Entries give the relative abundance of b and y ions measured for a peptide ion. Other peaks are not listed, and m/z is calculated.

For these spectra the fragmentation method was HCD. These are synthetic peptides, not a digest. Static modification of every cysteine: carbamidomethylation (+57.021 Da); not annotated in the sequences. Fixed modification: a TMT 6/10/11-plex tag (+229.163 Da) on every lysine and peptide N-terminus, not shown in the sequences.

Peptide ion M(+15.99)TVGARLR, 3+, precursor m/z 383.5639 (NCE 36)
175.119,4299 = y1
222.656,100 = y3++
258.174,300 = y4++
286.685,700 = y5++
288.203,1700 = y2
336.219,9999 = y6++
377.206,600 = b1
386.743,3701 = y7++
431.244,100 = b6++
444.304,100 = y3
478.253,900 = b2
515.341,500 = y4
572.363,1400 = y5
671.431,400 = y6
772.479,600 = y7

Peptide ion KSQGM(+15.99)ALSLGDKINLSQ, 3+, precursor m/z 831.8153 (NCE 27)
147.076,3634 = y1
234.108,3634 = y2
347.193,909 = y3
461.235,909 = y4
503.791,1817 = b5++
539.310,4543 = b6++
595.852,9999 = b7++
639.368,7269 = b8++
695.910,6360 = b9++
724.421,1817 = b10++
781.934,6360 = b11++
931.577,2726 = y6
960.563,1817 = b12++
1017.105,2726 = b13++
1046.604,909 = y7
1103.626,4543 = y8
1130.669,909 = b15++
1174.185,909 = b16++
1216.710,1817 = y9
1303.742,2726 = y10

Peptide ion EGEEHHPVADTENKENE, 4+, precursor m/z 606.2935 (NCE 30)
148.060,4443 = y1
262.103,5112 = y2
406.193,889 = b5++
444.212,1555 = b10+++
474.722,9999 = b6++
477.895,1555 = b11+++
520.909,1333 = b12+++
545.277,1333 = b3
572.783,4665 = b8++
608.301,4221 = b9++
665.815,8222 = b10++
674.319,1777 = b4
678.009,5556 = b14+++
716.339,6000 = b11++
721.024,3776 = b15+++
780.860,3332 = b12++
811.378,3999 = b5
862.447,1999 = y5
948.437,2444 = b6

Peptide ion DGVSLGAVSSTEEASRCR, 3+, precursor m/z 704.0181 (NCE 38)
175.119,4299 = y1
246.129,300 = y3++
289.645,400 = y4++
325.164,3899 = y5++
335.150,1800 = y2
345.197,3501 = b1
389.685,3000 = y6++
402.219,2300 = b2
454.206,600 = y7++
491.251,200 = y3
501.287,3899 = b3
504.730,600 = y8++
548.246,800 = y9++
578.283,400 = y4
588.319,6498 = b4
591.762,1200 = y10++
641.296,600 = y11++
649.320,900 = y5
676.815,300 = y12++
701.403,2500 = b5
758.425,8798 = b6
761.868,500 = y14++
778.362,700 = y6
805.384,1400 = y15++
829.462,9999 = b7
883.429,3100 = y17++
888.452,400 = b16++
907.405,300 = y7
928.530,1700 = b8
968.468,1100 = b17++
1008.453,400 = y8
1015.562,600 = b9
1182.517,400 = y10

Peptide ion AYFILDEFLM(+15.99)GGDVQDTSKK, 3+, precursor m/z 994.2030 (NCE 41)
301.207,5800 = b1
367.270,400 = y2++
376.276,3100 = y1
410.786,800 = y3++
461.310,3999 = y4++
464.271,6801 = b2
518.824,500 = y5++
582.853,500 = y6++
611.339,9999 = b3
632.387,1400 = y7++
689.901,200 = y8++
718.411,200 = y9++
724.423,7499 = b4
733.534,700 = y2
746.922,700 = y10++
820.566,1100 = y3
837.507,2400 = b5
921.613,1999 = y4
952.534,5000 = b6
1036.640,900 = y5
1081.577,3100 = b7
1164.699,500 = y6
1228.645,900 = b8
1263.767,400 = y7

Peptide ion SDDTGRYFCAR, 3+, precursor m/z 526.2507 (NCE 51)
175.119,8900 = y1
246.156,2300 = y2
317.202,2099 = b1
406.187,3100 = y3
431.217,2700 = b6++
432.229,8197 = b2
512.748,200 = b7++
515.748,1000 = y8++
547.256,9999 = b3
553.255,4299 = y4
586.283,300 = b8++
648.304,1200 = b4
705.325,1300 = b5
716.318,3798 = y5

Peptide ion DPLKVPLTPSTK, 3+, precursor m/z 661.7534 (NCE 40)
331.208,500 = y4++
345.197,7099 = b1
376.276,2099 = y1
381.732,100 = y5++
442.250,400 = b2
456.800,7001 = b4++
477.323,1700 = y2
506.334,5497 = b5++
554.860,1000 = b6++
555.334,1100 = b3
564.355,1800 = y3
611.402,1999 = b7++
661.408,9999 = y4
661.926,900 = b8++
714.963,300 = y9++
753.968,100 = b10++
762.456,2400 = y5
771.505,100 = y10++
820.032,1700 = y11++
875.540,600 = y6
912.592,1500 = b4
972.593,4899 = y7
1011.660,900 = b5
1071.661,600 = y8
1221.797,200 = b7
1322.845,100 = b8

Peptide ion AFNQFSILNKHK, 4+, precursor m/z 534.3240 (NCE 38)
257.171,900 = y2++
290.869,200 = y3+++
301.207,2900 = b1
328.883,500 = y4+++
366.578,1100 = y5+++
376.276,2600 = y1
404.273,400 = y6+++
433.283,500 = y7+++
435.800,1600 = y3++
448.276,4399 = b2
482.306,200 = y8+++
492.821,6899 = y4++
513.335,2600 = y2
549.363,9799 = y5++
562.319,4699 = b3
605.905,4599 = y6++
649.421,9999 = y7++
690.377,5600 = b4
722.956,2099 = y8++
811.477,100 = b10++
837.446,500 = b5
870.593,100 = y3
924.478,900 = b6
984.635,200 = y4
1037.562,200 = b7

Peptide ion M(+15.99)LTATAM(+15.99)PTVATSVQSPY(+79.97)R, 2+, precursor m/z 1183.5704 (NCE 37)
175.119,3100 = y1
377.206,6699 = b1
490.290,3300 = b2
515.201,5000 = y3
591.337,3000 = b3
602.233,4699 = y4
662.374,2400 = b4
730.292,800 = y5
763.422,2800 = b5
829.360,1999 = y6
834.459,2400 = b6
916.392,3798 = y7
981.495,1600 = b7
1017.440,3300 = y8
1088.477,5600 = y9
1187.546,2099 = y10
1385.646,9999 = y12

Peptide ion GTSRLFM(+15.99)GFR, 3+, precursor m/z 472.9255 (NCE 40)
175.119,9145 = y1
287.192,1219 = b1
316.190,9999 = b4++
322.187,1097 = y2
372.732,1586 = b5++
379.209,6342 = y3
388.239,4389 = b2
446.266,3659 = b6++
475.271,3537 = b3
519.784,854 = b7++
526.244,975 = y4
548.295,2073 = b8++
621.829,488 = b9++
673.313,732 = y5
744.457,244 = b5

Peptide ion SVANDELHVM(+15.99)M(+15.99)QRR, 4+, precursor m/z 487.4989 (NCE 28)
175.119,351 = y1
317.202,351 = b1
330.497,1930 = y7+++
368.192,2106 = y8+++
377.178,526 = y5++
411.206,1053 = y9+++
416.271,4211 = b2
426.713,1930 = y6++
449.548,877 = y10+++
487.308,9999 = b3
495.242,7016 = y7++
548.285,877 = b8++
551.784,3508 = y8++
591.626,351 = b13+++
601.351,1578 = b4
616.305,1404 = y9++
673.819,1578 = y10++
716.378,2983 = b5
730.840,702 = y11++
845.420,2106 = b6
958.504,526 = b7